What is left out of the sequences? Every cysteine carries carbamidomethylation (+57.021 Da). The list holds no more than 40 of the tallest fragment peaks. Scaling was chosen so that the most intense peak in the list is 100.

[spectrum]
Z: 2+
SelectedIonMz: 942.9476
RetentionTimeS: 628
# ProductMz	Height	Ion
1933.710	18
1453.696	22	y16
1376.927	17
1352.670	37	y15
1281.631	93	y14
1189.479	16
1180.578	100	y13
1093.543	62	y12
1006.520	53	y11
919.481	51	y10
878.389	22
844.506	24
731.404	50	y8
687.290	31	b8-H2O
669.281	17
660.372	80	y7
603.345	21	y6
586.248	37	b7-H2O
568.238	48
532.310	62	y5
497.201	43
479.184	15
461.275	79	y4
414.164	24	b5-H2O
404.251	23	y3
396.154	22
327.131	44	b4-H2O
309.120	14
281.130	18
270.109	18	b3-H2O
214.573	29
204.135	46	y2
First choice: EGTGSTATSSSSTAGAAGK[Lactyl]GK [fairly high]
Mods: lactylation on K19
Elemental formula: C73H125N23O35
Mass error: +5.2 ppm
Share of listed intensity explained: 75%
Cleavages seen: 14 of 20
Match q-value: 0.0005
Protein's organism: Homo sapiens
Measured neutral mass: 1883.881 Da

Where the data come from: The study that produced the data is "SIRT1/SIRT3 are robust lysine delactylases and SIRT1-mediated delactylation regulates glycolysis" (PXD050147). The analysed material came from Homo sapiens. Experimental condition: strain: HepG2; material: cells; health: hepatoblastoma; genotype: wild type; extract: lysine lactylation peptide enrichment (pan anti-Kla). Cleavage enzyme: trypsin. Which instrument and fragmentation? Q Exactive HF and HCD.